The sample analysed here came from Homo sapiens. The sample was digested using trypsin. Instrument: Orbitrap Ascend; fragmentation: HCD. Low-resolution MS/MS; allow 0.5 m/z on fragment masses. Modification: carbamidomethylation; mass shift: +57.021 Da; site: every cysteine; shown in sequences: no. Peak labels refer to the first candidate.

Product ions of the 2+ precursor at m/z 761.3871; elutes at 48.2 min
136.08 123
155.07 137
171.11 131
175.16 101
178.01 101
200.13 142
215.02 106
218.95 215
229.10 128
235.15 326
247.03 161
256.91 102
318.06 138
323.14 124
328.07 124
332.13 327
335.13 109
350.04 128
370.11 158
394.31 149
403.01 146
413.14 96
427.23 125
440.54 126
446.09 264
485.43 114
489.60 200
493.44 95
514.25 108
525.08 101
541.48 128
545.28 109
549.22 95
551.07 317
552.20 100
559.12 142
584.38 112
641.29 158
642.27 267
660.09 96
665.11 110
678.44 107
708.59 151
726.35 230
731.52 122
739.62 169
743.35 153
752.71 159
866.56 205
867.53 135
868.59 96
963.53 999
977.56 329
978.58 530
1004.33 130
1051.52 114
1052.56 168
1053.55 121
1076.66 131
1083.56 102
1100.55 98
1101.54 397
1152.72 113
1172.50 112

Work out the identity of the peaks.
963.53 -> y9; 446.09 -> b4; 218.95 -> a2; 866.56 -> y8; 247.03 -> b2; 394.31 -> y4; 559.12 -> b5; 318.06 -> b3; 155.07 -> y1; 867.53 -> y8+i; 1076.66 -> y10; 229.10 -> b2-H2O; 323.14 -> y3

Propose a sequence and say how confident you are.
{"DMAQLPETEIAPAK(+8)": 0.99}

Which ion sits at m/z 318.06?
The signal at m/z 318.06 is annotated b3: the first 3 residues (DMA), charge 1+.

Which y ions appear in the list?
y1, y3, y4, y8, y9 and y10.

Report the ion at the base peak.
For m/z 963.53, the assignment is y9: the last 9 residues (PETEIAPAK), charge 1+.

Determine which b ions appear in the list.
b2, b3, b4 and b5.